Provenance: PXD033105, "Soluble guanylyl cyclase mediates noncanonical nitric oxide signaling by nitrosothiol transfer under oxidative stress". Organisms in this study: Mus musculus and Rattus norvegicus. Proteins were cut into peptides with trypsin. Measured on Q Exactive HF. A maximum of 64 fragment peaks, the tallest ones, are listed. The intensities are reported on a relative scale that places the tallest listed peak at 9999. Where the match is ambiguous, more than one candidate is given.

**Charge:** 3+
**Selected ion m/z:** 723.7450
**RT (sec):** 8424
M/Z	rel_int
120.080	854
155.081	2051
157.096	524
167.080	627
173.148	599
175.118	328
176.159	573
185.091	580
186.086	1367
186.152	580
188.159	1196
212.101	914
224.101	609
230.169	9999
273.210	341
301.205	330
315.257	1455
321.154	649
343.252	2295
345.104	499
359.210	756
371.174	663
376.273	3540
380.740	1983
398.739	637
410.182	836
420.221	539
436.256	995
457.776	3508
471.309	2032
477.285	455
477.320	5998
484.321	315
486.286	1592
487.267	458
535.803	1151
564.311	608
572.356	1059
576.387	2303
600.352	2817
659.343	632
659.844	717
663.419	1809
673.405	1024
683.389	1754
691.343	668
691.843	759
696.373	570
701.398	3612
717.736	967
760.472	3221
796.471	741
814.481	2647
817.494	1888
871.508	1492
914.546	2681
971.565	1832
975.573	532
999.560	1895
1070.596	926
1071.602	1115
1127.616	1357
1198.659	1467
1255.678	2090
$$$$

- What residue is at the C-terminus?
  That is lysine (K).

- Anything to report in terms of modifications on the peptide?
  Yes, namely a TMT 6/10/11-plex tag on the N-terminus and a TMT 6/10/11-plex tag on K18.

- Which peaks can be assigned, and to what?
  internal GP 155.081
internal PS-CO 157.096
internal PS-H2O 167.080
internal PS 185.091
internal GQ 186.086
internal GPG 212.101
whole tag 230.169
a1+ 315.257
b1+ 343.252
y1+ 376.273
y5++ 380.740
y7++ 457.776
b2+ 471.309
y8-H2O++ 477.285
y2+ 477.320
y8++ 486.286
a3+ 572.356
y3+ 576.387
b3+ 600.352
y4+ 663.419
a4+ 673.405
b4-H2O+ 683.389
b4+ 701.398
precursor-H2O+++ 717.736
y5+ 760.472
b5-H2O+ 796.471
b5+ 814.481
y6+ 817.494
b6+ 871.508
y7+ 914.546
y8+ 971.565
b7+ 999.560
b8+ 1070.596
b8+ M+1 1071.602
b9+ 1127.616
b10+ 1198.659
b11+ 1255.678

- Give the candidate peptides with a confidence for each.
  [TMT6plex]-LQETLGQAGAGPGPSVTK[TMT6plex] [0.99]

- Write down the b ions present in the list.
  b1, b2, b3, b4, b5, b6, b7, b8, b9, b10 and b11.

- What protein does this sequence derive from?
  Tyrosine-protein phosphatase non-receptor type 23 (Ptpn23, O88902, Rattus norvegicus), residues 298 to 315.

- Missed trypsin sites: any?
  None were missed.

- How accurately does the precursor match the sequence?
  The calculated value is m/z 723.7475, and the resulting error is -3.5 ppm.